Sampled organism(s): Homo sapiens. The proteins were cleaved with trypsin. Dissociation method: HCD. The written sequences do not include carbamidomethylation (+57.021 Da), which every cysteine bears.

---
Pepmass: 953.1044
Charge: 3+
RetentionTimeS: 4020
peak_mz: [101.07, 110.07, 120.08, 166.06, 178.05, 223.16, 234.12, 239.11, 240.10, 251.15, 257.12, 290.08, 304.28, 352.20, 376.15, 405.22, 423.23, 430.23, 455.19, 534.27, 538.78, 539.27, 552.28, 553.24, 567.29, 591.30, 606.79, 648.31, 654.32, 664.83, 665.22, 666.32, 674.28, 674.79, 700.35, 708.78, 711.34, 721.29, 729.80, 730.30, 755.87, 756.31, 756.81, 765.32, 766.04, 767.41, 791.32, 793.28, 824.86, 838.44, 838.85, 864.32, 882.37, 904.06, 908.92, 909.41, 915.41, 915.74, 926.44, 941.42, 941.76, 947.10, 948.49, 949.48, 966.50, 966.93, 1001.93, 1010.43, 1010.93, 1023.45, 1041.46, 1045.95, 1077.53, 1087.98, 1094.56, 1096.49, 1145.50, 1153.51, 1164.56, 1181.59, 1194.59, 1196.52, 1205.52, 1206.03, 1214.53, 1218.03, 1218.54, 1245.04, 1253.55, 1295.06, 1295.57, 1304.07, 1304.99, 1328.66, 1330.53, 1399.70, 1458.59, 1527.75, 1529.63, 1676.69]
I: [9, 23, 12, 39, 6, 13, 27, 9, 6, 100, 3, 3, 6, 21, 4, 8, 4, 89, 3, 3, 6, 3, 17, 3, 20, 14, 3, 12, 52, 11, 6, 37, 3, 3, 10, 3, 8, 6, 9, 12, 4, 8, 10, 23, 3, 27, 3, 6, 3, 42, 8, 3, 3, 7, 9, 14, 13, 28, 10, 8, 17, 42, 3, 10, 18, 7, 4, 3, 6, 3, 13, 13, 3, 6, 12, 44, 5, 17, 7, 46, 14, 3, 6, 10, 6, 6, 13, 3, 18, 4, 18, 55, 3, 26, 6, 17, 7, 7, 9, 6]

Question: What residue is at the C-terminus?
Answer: Lysine, K.

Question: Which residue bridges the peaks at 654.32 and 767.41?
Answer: The step is 113.09; leucine or isoleucine (L/I) has residue mass 113.08 and matches it.

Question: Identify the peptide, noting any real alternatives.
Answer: IHTAENPYDCEQAFSQQAISHPGEK
How sure: confident, 99%

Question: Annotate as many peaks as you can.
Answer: b2 at 251.15, y4 at 430.23, y23++ at 1304.07, y6 at 654.32, y11 at 1181.59, y19++ at 1096.49, precursor-H2O+++ at 947.10, y8 at 838.44, b6 at 666.32, y24+++ 13C at 915.74, y7 at 767.41, y12 at 1328.66, b13++ at 765.32, immonium H at 110.07, b3 at 352.20, y5 at 567.29, y9 at 966.50, y23-NH3++ at 1295.57, y22++ at 1253.55, y20++ at 1153.51, b5 at 552.28, y13 at 1399.70, b8-NH3 at 909.41, y11++ at 591.30, b18++ at 1045.95, b9 at 1041.46, a2 at 223.16, y24+++ at 915.41, y21++ 13C at 1218.54, y10 at 1094.56, immonium F at 120.08, b6-H2O at 648.31, b12++ 13C at 730.30, y12++ at 664.83, b13-NH3++ at 756.81, b8 at 926.44, y9-NH3 at 949.48, b21-NH3++ at 1206.03, y13++ at 700.35, internal HT at 239.11, b12++ at 729.80, immonium Q at 101.07, b13 at 1529.63, y16++ at 908.92, b4-H2O at 405.22, b13-H2O++ at 756.31, b14++ at 838.85, y11-NH3 at 1164.56, b12 at 1458.59, y14 at 1527.75, b12-NH3++ at 721.29, b17++ 13C at 1010.93, y19-NH3++ at 1087.98, b11 at 1330.53, b21-H2O++ at 1205.52, b21++ at 1214.53, y21++ at 1218.03, internal PYDCEQ at 793.28, y10-H2O++ at 538.78, b14 at 1676.69, internal PYDCE at 665.22, y23-H2O++ at 1295.06, internal PYD at 376.15, b17-NH3++ at 1001.93, b4 at 423.23, y14-NH3++ at 755.87, y10-NH3 at 1077.53, internal CE at 290.08, y22-NH3++ at 1245.04, b15++ at 882.37, b17++ at 1010.43, y10-NH3++ at 539.27, b9-H2O at 1023.45, internal QQ at 257.12, b5-H2O at 534.27, y9-H2O at 948.49